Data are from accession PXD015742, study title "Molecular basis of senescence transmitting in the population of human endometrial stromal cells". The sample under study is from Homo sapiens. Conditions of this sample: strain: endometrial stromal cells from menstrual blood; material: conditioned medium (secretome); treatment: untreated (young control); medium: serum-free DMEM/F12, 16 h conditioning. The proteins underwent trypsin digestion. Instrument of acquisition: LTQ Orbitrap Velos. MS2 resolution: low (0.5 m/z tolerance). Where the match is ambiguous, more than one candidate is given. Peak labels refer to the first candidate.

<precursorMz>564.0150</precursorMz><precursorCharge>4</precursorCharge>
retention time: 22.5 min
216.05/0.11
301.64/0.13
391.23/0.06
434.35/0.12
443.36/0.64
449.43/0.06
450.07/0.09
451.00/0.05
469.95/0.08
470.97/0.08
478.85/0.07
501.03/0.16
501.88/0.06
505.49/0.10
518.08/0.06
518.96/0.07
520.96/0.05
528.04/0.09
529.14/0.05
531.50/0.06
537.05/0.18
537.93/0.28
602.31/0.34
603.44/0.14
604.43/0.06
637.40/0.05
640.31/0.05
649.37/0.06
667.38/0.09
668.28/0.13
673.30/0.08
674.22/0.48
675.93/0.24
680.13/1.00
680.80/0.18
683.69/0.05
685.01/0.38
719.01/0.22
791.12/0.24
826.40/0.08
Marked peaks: y5 602.31; y5++ 301.64; y6 +A 673.30; y8++ +PD 443.36; y9++ +A 478.85; y19+++ 680.13; b2 +SQ 216.05; b6 667.38; b8++ +TE 449.43; b13++ 685.01; b15++ +PD 791.12; b16++ +A 826.40; b12-H2O++ 640.31; b13-H2O++ 675.93; y5 13C 603.44
Possible peptides:
  SQPPEKTEESPSAPDAPTC[+57.0215]PK (fairly high)
PTMs: carbamidomethylation on C19 | Monoisotopic mass: 2252.0267 Da | Share of listed intensity explained: 56% | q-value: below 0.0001 | Protein match: Procollagen C-endopeptidase enhancer 1 (PCOLCE, Q15113) | Protein's organism: Homo sapiens | Observed mass: 2252.031 Da | Order not shown by the fragments: S1-Q2, P3-K6, T7-E8, E9-S12, P14-D15, P17-K21